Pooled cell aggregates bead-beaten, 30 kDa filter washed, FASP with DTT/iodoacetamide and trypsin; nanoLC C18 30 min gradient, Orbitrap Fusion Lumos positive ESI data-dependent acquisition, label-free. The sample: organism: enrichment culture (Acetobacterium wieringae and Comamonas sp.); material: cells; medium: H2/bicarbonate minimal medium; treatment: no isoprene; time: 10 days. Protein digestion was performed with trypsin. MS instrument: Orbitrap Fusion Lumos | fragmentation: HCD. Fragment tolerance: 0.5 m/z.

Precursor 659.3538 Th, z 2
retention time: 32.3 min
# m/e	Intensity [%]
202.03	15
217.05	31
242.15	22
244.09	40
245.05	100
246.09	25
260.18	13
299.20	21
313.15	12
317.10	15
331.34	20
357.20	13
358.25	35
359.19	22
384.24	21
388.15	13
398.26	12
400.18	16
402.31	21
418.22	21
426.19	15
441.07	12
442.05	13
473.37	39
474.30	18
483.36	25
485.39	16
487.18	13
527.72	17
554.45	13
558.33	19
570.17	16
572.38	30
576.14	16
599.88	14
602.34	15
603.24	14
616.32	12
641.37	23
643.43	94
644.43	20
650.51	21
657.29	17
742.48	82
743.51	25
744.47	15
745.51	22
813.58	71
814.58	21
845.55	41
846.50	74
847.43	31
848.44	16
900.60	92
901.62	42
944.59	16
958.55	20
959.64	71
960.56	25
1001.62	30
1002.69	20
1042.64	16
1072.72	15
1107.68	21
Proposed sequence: GGSDTSAVAVAAALK
Probability: 80%
Other contenders: GGSDTSAVAVAAAIK 15%
Leucine and isoleucine cannot be told apart here.
Precursor neutral mass: 1316.693 Da
Matched peaks (first sequence):
* 202.03 = b3+
* 242.15 = y2-H2O+
* 260.18 = y2+
* 299.20 = b4-H2O+
* 317.10 = b4+
* 331.34 = y3+
* 384.24 = y4-H2O+
* 400.18 = b5-H2O+
* 402.31 = y4+
* 418.22 = b5+
* 473.37 = y5+
* 487.18 = b6-H2O+
* 554.45 = y6-H2O+
* 558.33 = b7-H2O+
* 572.38 = y6+
* 576.14 = b7+
* 602.34 = y13++
* 643.43 = y7+
* 644.43 = y7+ isotope
* 650.51 = prec-H2O++
* 657.29 = b8-H2O+
* 742.48 = y8+
* 743.51 = y8+ isotope
* 813.58 = y9+
* 814.58 = y9+ isotope
* 845.55 = b10+
* 900.60 = y10+
* 901.62 = y10+ isotope
* 1001.62 = y11+
* 1002.69 = y11+ isotope